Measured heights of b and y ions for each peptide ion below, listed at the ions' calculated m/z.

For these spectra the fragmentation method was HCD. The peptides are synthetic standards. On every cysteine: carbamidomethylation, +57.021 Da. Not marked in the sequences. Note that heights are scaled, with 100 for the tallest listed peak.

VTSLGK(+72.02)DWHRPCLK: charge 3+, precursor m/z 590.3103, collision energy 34
mz = 147.113 int = 47 label = y1
mz = 201.123 int = 100 label = b2
mz = 260.197 int = 20 label = y2
mz = 288.155 int = 6 label = b3
mz = 458.261 int = 17 label = b5
mz = 684.846 int = 37 label = y10^2
mz = 1111.547 int = 5 label = y8
mz = 1368.684 int = 11 label = y10

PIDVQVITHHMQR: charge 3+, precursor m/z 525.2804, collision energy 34
mz = 175.119 int = 32 label = y1
mz = 211.144 int = 26 label = b2
mz = 286.142 int = 13 label = y4^2
mz = 303.178 int = 13 label = y2
mz = 326.171 int = 43 label = b3
mz = 354.672 int = 19 label = y5^2
mz = 405.195 int = 17 label = y6^2
mz = 425.239 int = 10 label = b4
mz = 434.218 int = 36 label = y3
mz = 461.737 int = 14 label = y7^2
mz = 511.272 int = 18 label = y8^2
mz = 553.298 int = 14 label = b5
mz = 571.277 int = 72 label = y4
mz = 575.301 int = 21 label = y9^2
mz = 624.835 int = 22 label = y10^2
mz = 652.366 int = 13 label = b6
mz = 682.349 int = 70 label = y11^2
mz = 708.336 int = 51 label = y5
mz = 738.891 int = 27 label = y12^2
mz = 765.451 int = 2 label = b7
mz = 809.384 int = 100 label = y6
mz = 922.468 int = 95 label = y7
mz = 1003.557 int = 2 label = b9
mz = 1021.536 int = 47 label = y8
mz = 1149.595 int = 20 label = y9
mz = 1248.663 int = 2 label = y10

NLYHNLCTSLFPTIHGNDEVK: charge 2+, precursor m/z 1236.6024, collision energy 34
mz = 147.113 int = 9 label = y1
mz = 228.134 int = 35 label = b2
mz = 246.181 int = 11 label = y2
mz = 391.198 int = 34 label = b3
mz = 490.251 int = 7 label = y4
mz = 528.257 int = 56 label = b4
mz = 604.294 int = 10 label = y5
mz = 642.299 int = 51 label = b5
mz = 661.315 int = 65 label = y6
mz = 755.383 int = 39 label = b6
mz = 798.374 int = 91 label = y7
mz = 911.458 int = 10 label = y8
mz = 915.414 int = 15 label = b7
mz = 1012.506 int = 11 label = y9
mz = 1016.462 int = 11 label = b8
mz = 1103.494 int = 8 label = b9
mz = 1109.559 int = 100 label = y10
mz = 1216.578 int = 17 label = b10
mz = 1256.627 int = 32 label = y11
mz = 1363.646 int = 22 label = b11
mz = 1369.711 int = 11 label = y12
mz = 1456.743 int = 15 label = y13
mz = 1557.791 int = 12 label = y14
mz = 1717.821 int = 17 label = y15
mz = 1830.906 int = 7 label = y16
mz = 1944.948 int = 12 label = y17

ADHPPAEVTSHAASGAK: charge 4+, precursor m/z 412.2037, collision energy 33
mz = 138.089 int = 4 label = y3^2
mz = 147.113 int = 41 label = y1
mz = 181.605 int = 17 label = y4^2
mz = 187.071 int = 3 label = b2
mz = 218.150 int = 13 label = y2
mz = 259.622 int = 4 label = b5^2
mz = 275.171 int = 15 label = y3
mz = 295.140 int = 5 label = b6^2
mz = 321.172 int = 91 label = y7^2
mz = 324.130 int = 78 label = b3
mz = 362.203 int = 35 label = y4
mz = 364.688 int = 54 label = y8^2
mz = 415.212 int = 71 label = y9^2
mz = 421.183 int = 46 label = b4
mz = 433.241 int = 47 label = y5
mz = 464.746 int = 21 label = y10^2
mz = 504.278 int = 100 label = y6
mz = 518.236 int = 17 label = b5
mz = 529.267 int = 7 label = y11^2
mz = 589.273 int = 53 label = b6
mz = 607.283 int = 10 label = b12^2
mz = 613.312 int = 8 label = y13^2
mz = 641.337 int = 36 label = y7
mz = 661.839 int = 10 label = y14^2
mz = 718.315 int = 42 label = b7
mz = 728.369 int = 37 label = y8
mz = 829.416 int = 38 label = y9
mz = 928.485 int = 6 label = y10

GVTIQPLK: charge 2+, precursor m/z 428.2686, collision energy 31
mz = 147.113 int = 27 label = y1
mz = 157.097 int = 50 label = b2
mz = 243.158 int = 1 label = y4^2
mz = 258.145 int = 13 label = b3
mz = 260.197 int = 7 label = y2
mz = 299.700 int = 2 label = y5^2
mz = 350.224 int = 5 label = y6^2
mz = 357.250 int = 86 label = y3
mz = 371.229 int = 2 label = b4
mz = 399.758 int = 1 label = y7^2
mz = 485.308 int = 20 label = y4
mz = 598.392 int = 19 label = y5
mz = 699.440 int = 100 label = y6
mz = 709.424 int = 5 label = b7

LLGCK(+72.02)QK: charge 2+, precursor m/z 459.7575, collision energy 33
mz = 147.113 int = 81 label = y1
mz = 227.175 int = 65 label = b2
mz = 275.171 int = 31 label = y2
mz = 475.287 int = 100 label = y3
mz = 692.340 int = 57 label = y5

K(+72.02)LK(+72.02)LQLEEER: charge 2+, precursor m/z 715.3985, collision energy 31
mz = 175.119 int = 42 label = y1
mz = 304.162 int = 24 label = y2
mz = 314.207 int = 39 label = b2
mz = 402.198 int = 1 label = y6^2
mz = 433.204 int = 30 label = y3
mz = 514.324 int = 65 label = b3
mz = 558.798 int = 5 label = y8^2
mz = 562.247 int = 18 label = y4
mz = 675.331 int = 29 label = y5
mz = 755.466 int = 2 label = b5
mz = 803.389 int = 58 label = y6
mz = 916.473 int = 91 label = y7
mz = 1116.589 int = 100 label = y8
mz = 1126.635 int = 1 label = b8
mz = 1229.674 int = 16 label = y9

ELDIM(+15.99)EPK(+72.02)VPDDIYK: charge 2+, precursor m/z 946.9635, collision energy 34
mz = 147.113 int = 9 label = y1
mz = 243.134 int = 4 label = b2
mz = 310.176 int = 13 label = y2
mz = 358.161 int = 17 label = b3
mz = 423.260 int = 6 label = y3
mz = 471.245 int = 2 label = b4
mz = 538.287 int = 10 label = y4
mz = 573.806 int = 12 label = y9^2
mz = 618.280 int = 4 label = b5
mz = 653.314 int = 2 label = y5
mz = 747.323 int = 3 label = b6
mz = 750.367 int = 100 label = y6
mz = 849.435 int = 13 label = y7
mz = 1049.551 int = 5 label = y8
mz = 1146.604 int = 55 label = y9
mz = 1275.647 int = 9 label = y10
mz = 1422.682 int = 3 label = y11

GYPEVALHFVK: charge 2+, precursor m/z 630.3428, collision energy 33
mz = 147.113 int = 20 label = y1
mz = 221.092 int = 7 label = b2
mz = 246.181 int = 10 label = y2
mz = 322.200 int = 1 label = y5^2
mz = 393.250 int = 15 label = y3
mz = 407.253 int = 2 label = y7^2
mz = 447.187 int = 3 label = b4
mz = 471.774 int = 1 label = y8^2
mz = 520.300 int = 100 label = y9^2
mz = 530.309 int = 24 label = y4
mz = 546.256 int = 2 label = b5
mz = 601.832 int = 1 label = y10^2
mz = 643.393 int = 18 label = y5
mz = 714.430 int = 44 label = y6
mz = 813.498 int = 72 label = y7
mz = 942.541 int = 44 label = y8
mz = 1039.594 int = 47 label = y9

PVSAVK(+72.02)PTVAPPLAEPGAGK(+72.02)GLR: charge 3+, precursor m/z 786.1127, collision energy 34
mz = 175.119 int = 22 label = y1
mz = 197.128 int = 14 label = b2
mz = 284.160 int = 4 label = b3
mz = 288.203 int = 1 label = y2
mz = 327.695 int = 6 label = b6^2
mz = 345.224 int = 5 label = y3
mz = 355.198 int = 13 label = b4
mz = 376.221 int = 1 label = b7^2
mz = 414.240 int = 25 label = y8^2
mz = 426.745 int = 3 label = b8^2
mz = 454.266 int = 17 label = b5
mz = 476.279 int = 3 label = b9^2
mz = 511.798 int = 3 label = b10^2
mz = 545.341 int = 1 label = y4
mz = 560.324 int = 2 label = b11^2
mz = 602.362 int = 7 label = y5
mz = 608.850 int = 2 label = b12^2
mz = 619.349 int = 6 label = y12^2
mz = 654.382 int = 32 label = b6
mz = 667.875 int = 58 label = y13^2
mz = 673.399 int = 4 label = y6
mz = 730.421 int = 11 label = y7
mz = 751.435 int = 1 label = b7
mz = 827.473 int = 100 label = y8
mz = 852.483 int = 4 label = b8
mz = 951.551 int = 5 label = b9
mz = 956.516 int = 18 label = y9
mz = 1022.588 int = 13 label = b10
mz = 1027.553 int = 23 label = y10
mz = 1140.637 int = 8 label = y11
mz = 1237.690 int = 31 label = y12
mz = 1334.743 int = 25 label = y13
mz = 1405.780 int = 5 label = y14

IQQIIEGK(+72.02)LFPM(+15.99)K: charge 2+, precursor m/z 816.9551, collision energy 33
mz = 147.113 int = 20 label = y1
mz = 242.150 int = 80 label = b2
mz = 294.148 int = 12 label = y2
mz = 370.208 int = 61 label = b3
mz = 391.201 int = 100 label = y3
mz = 483.293 int = 16 label = b4
mz = 538.269 int = 30 label = y4
mz = 908.491 int = 20 label = y7
mz = 1037.534 int = 19 label = y8
mz = 1150.618 int = 19 label = y9
mz = 1391.760 int = 9 label = y11